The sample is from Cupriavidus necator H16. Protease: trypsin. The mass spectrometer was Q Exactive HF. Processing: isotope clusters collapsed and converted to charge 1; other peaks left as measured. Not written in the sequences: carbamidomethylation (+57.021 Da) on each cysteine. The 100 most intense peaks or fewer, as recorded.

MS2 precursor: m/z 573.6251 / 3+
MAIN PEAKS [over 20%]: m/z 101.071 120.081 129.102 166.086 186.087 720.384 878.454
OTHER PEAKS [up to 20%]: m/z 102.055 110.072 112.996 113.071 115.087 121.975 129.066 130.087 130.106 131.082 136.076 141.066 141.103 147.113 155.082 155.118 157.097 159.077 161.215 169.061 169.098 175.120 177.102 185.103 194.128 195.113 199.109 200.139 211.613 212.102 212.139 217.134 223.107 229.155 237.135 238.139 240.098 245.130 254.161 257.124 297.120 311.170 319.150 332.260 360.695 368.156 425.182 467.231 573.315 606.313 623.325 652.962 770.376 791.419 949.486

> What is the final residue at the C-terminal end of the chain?
Phenylalanine (F).

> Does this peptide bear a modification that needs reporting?
None.

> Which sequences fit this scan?
AKEQQGQASAPRPFGF
Posterior probability: 99%

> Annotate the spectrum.
y6 = 720.384, imm. F = 120.081, y8 = 878.454, imm. Q = 101.071, y1 = 166.086, y7 = 791.419, b2 = 200.139, y9 = 949.486, y2 = 223.107, imm. E = 102.055, y4 = 467.231, b3-H2O = 311.170, b7 = 770.376, int(GQA) = 257.124, y6^2 = 360.695, y5-NH3 = 606.313, y5 = 623.325

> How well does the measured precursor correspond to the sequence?
Calculated m/z: 573.6251; error: -0.1 ppm.

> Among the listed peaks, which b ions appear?
b2 and b7.

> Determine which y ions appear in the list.
y1, y2, y4, y5, y6, y7, y8 and y9.